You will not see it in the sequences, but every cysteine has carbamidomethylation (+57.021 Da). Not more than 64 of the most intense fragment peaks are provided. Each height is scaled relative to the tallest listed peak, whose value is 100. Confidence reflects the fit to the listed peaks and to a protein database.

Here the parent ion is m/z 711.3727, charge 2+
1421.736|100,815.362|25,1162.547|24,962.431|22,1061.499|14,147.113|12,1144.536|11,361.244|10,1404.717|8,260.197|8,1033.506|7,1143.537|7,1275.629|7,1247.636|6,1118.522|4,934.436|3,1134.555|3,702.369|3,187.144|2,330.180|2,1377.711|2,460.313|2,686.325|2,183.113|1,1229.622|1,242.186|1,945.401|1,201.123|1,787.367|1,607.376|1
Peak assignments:
mz,ion
147.113,y1 +K
260.197,y2 +I
361.244,y3 +T
460.313,y4 +V
607.376,y5 +F
686.325,b6
815.362,b7 +E
962.431,b8 +F
1061.499,b9 +V
1162.547,b10 +T
1275.629,b11 +I
242.186,y2-H2O
1247.636,y11-H2O
945.401,b8-NH3
1144.536,b10-H2O
787.367,a7
934.436,a8
1033.506,a9
1134.555,a10
702.369,precursor-H2O++
1421.736,precursor
183.113,int VT-H2O
201.123,int VT
Proposed sequence: RTNAENEFVTIK
Estimated confidence: 99%
Lower-ranked matches: n/a
PTMs: none
Molecular formula: C61H100N18O21
Precursor error: -0.1 ppm
Explained intensity: 91%
Backbone bonds with an ion: 6 of 11
Observed mass: 1420.731 Da
Residues the ladder does not order: R1-N6

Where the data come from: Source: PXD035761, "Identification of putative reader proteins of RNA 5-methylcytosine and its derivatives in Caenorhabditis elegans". The biological material was derived from Caenorhabditis elegans. Sample conditions: material: whole worm lysate, RNA bait pulldown; time: gravid adult; medium: NGM plates with E. coli HB101. Cleaved with trypsin. The experiment used Q Exactive as its mass spectrometer. Charge deconvolution was applied to those fragments whose charge was readable.